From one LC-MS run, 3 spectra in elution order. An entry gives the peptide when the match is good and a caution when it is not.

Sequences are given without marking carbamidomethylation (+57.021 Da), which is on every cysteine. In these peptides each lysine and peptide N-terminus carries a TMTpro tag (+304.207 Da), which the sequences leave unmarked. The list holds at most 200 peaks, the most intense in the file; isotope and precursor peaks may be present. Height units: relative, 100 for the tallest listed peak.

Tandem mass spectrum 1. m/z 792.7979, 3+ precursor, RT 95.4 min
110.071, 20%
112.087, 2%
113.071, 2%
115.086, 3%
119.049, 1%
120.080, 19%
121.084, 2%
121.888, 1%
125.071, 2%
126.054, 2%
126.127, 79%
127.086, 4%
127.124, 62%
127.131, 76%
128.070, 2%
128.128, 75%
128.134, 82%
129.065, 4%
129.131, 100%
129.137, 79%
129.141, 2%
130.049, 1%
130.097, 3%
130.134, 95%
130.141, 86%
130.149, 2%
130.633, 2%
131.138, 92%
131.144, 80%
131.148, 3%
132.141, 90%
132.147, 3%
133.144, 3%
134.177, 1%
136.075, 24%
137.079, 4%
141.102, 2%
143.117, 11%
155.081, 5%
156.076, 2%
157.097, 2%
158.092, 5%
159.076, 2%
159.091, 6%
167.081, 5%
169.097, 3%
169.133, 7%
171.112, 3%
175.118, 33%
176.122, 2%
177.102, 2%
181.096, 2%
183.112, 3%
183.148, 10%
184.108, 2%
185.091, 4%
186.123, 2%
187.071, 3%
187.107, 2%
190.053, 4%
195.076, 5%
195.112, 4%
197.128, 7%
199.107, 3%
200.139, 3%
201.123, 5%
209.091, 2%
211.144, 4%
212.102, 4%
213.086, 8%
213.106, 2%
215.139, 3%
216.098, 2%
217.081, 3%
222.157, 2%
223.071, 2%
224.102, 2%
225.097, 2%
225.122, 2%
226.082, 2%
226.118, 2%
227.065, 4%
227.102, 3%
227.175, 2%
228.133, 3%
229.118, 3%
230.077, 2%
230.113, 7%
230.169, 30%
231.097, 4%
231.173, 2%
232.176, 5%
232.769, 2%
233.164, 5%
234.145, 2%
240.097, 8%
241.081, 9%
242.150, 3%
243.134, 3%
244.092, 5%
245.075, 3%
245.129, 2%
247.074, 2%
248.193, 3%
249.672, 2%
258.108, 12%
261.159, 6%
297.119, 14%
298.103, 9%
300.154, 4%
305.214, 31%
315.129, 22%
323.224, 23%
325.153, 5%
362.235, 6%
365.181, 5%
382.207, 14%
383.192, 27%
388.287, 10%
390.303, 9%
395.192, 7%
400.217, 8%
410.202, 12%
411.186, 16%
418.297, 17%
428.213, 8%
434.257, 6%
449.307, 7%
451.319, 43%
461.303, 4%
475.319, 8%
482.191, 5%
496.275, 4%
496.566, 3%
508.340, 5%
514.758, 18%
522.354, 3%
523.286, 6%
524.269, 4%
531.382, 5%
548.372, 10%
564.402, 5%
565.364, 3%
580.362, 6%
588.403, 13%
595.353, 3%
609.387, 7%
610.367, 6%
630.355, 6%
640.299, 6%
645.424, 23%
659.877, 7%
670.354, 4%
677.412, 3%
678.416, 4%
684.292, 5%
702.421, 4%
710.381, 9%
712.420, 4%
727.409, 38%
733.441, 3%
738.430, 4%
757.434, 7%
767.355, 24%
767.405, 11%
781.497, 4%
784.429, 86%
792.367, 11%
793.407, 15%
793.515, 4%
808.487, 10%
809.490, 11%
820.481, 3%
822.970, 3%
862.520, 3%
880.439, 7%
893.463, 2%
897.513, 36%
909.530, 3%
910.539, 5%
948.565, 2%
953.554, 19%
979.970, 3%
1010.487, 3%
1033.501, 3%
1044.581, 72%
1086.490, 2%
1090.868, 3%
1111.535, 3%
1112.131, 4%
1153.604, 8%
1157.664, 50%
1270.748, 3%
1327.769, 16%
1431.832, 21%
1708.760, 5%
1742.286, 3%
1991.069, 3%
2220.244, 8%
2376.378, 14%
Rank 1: no peptide assigned

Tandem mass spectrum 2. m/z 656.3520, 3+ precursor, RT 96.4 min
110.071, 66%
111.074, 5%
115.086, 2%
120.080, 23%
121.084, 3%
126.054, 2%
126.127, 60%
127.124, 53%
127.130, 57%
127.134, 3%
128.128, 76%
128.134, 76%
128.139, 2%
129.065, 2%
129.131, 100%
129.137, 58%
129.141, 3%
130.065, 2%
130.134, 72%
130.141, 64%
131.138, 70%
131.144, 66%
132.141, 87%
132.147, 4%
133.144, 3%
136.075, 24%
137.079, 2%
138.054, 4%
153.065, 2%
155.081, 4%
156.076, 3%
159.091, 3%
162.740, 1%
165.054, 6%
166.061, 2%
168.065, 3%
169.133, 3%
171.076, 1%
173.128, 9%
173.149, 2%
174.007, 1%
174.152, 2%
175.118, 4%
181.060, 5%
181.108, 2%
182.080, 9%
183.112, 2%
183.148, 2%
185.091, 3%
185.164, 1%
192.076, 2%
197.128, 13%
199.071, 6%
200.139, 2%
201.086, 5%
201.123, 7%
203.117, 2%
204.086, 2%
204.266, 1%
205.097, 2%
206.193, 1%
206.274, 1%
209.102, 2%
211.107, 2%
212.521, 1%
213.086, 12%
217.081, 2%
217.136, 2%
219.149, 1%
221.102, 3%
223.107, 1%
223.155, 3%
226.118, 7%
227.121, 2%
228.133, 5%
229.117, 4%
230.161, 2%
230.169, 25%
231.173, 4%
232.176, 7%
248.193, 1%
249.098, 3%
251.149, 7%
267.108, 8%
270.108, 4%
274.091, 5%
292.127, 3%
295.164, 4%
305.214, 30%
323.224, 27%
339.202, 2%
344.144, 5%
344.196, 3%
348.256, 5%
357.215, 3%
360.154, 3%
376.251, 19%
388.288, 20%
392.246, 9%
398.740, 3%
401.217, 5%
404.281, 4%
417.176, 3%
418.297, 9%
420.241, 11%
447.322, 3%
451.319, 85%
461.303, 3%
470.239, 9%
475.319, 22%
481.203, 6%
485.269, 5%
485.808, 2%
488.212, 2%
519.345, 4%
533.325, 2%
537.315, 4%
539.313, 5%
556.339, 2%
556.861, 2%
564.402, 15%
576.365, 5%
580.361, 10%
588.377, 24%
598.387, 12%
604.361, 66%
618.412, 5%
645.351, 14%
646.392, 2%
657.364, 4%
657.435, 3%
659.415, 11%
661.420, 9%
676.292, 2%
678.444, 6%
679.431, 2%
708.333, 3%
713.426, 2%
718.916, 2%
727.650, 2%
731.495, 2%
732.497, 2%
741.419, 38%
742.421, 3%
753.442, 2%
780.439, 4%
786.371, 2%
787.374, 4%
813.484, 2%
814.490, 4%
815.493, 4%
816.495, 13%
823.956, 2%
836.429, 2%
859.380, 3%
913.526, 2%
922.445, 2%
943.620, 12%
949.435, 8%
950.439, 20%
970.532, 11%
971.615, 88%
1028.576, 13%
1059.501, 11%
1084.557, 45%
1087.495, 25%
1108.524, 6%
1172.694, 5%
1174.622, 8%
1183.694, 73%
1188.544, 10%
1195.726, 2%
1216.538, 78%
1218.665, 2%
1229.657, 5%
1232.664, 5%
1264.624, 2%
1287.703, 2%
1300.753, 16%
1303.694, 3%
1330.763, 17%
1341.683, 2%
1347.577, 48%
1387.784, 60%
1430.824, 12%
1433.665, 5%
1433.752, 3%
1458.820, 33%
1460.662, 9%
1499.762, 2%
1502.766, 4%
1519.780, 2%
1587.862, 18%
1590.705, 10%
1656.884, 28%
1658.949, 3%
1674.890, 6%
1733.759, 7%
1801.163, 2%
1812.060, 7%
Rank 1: no confident match

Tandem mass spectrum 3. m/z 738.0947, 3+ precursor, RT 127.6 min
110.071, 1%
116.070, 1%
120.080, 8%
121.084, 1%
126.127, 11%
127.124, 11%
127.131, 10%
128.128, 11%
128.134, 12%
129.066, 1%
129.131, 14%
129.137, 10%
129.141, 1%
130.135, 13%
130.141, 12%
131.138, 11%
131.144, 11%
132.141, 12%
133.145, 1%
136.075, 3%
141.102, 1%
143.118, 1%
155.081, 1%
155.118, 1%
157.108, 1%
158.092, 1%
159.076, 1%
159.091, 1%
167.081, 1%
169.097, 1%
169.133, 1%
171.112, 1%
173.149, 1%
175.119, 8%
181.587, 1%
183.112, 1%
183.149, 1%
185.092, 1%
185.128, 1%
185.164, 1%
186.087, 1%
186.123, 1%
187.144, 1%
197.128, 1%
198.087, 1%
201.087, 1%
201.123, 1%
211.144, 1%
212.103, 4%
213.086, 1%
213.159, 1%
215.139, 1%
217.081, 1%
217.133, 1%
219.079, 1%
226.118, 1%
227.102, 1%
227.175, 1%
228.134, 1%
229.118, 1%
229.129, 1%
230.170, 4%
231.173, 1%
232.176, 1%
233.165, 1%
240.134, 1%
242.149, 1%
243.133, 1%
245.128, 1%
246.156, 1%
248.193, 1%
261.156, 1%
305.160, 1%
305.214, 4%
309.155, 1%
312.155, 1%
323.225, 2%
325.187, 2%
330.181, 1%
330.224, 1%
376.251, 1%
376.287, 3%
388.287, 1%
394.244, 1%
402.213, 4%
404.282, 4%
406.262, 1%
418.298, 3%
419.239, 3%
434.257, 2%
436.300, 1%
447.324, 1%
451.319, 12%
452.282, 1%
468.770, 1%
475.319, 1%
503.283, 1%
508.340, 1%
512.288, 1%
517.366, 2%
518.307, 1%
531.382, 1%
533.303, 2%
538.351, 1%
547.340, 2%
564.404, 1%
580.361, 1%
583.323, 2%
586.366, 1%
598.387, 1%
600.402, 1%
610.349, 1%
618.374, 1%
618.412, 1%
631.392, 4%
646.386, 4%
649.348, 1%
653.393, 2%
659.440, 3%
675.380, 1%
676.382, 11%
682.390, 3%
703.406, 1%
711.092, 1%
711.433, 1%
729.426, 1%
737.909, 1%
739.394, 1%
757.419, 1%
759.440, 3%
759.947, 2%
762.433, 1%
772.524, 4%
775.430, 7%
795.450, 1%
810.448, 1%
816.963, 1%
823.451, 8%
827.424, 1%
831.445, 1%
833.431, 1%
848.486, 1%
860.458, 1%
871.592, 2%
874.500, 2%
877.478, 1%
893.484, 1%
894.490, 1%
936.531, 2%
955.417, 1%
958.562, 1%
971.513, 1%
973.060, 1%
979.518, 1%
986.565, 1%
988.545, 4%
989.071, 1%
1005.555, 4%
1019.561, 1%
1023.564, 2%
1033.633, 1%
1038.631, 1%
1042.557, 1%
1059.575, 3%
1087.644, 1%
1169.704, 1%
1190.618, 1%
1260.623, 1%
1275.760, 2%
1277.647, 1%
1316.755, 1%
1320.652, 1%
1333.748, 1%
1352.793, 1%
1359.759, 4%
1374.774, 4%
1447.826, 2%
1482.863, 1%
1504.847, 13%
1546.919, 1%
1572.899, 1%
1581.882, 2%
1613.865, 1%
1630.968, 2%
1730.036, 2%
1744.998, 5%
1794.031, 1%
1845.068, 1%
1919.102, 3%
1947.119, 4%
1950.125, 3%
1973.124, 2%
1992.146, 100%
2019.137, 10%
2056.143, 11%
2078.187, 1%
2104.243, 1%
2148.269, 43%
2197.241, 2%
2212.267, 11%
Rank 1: LLQLVLGCAISCEK - 85%
Assignments: 126.127 tag reporter, 127.124 tag reporter, 127.131 tag reporter, 128.128 tag reporter, 128.134 tag reporter, 129.131 tag reporter, 129.137 tag reporter, 129.141 tag reporter, 130.135 tag reporter, 130.141 tag reporter, 131.138 tag reporter, 131.144 tag reporter, 132.141 tag reporter, 133.145 tag reporter, 305.214 intact tag, 418.298 b1, 451.319 y1, 531.382 b2, 580.361 y2, 659.440 b3, 772.524 b4, 827.424 y4, 871.592 b5, 2212.267 p

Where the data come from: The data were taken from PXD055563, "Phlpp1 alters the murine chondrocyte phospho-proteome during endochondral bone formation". The analysed material came from Mus musculus. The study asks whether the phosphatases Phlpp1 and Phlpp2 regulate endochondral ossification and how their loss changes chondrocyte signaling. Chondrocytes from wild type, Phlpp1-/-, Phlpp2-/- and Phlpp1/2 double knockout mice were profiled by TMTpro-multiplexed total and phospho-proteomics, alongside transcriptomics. Conditions of this sample: material: chondrocytes; extract: total protein (unenriched); fraction: 10. The digestion used trypsin. The measurements were made on Orbitrap Fusion Lumos.